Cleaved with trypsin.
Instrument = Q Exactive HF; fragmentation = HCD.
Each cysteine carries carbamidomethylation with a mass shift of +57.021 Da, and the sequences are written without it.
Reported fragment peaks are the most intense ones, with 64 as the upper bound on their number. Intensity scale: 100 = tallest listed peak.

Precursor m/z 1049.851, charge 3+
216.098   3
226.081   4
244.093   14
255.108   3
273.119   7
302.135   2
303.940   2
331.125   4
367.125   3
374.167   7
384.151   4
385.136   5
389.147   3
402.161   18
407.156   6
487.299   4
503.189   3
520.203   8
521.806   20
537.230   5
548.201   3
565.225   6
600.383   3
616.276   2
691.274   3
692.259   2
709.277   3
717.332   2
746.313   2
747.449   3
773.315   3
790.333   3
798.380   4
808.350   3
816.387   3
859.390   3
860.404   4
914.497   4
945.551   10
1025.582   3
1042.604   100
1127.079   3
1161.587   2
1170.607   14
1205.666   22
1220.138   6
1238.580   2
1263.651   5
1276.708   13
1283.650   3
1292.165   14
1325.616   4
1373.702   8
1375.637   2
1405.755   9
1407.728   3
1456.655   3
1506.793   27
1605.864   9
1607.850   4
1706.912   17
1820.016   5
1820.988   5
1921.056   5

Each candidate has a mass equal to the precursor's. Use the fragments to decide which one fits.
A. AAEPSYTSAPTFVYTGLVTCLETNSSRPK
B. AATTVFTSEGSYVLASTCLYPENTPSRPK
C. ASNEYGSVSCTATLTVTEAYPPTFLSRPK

C.

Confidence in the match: 99%
Ions assigned: y9 (1042.60), y13 (1506.79), y10 (1205.67), y9++ (521.81), b4 (402.16), y15 (1706.91), y24++ (1292.17), y21++ (1170.61), internal-NE (244.09), y11 (1276.71), y8 (945.55), y14 (1605.86), y12 (1405.76), y25++ (1373.70), b3 (273.12), a4 (374.17), internal-NEY (407.16), b5 (565.23), y22++ (1220.14), y23++ (1263.65), a5 (537.23), y17 (1921.06), b4-NH3 (385.14), y16 (1820.02), internal-SNE (331.13), internal-NE-H2O (226.08), y4 (487.30), b4-H2O (384.15), b8-H2O (790.33), y24-NH3++ (1283.65), b8 (808.35), b7-H2O (691.27), y6 (747.45), b5-NH3 (548.20), y9-NH3 (1025.58), b7 (709.28), b3-H2O (255.11), y20++ (1127.08), y5 (600.38), internal-NEY-H2O (389.15), internal-NE-CO (216.10), internal-TEA (302.14), b7-NH3 (692.26), y21-H2O++ (1161.59)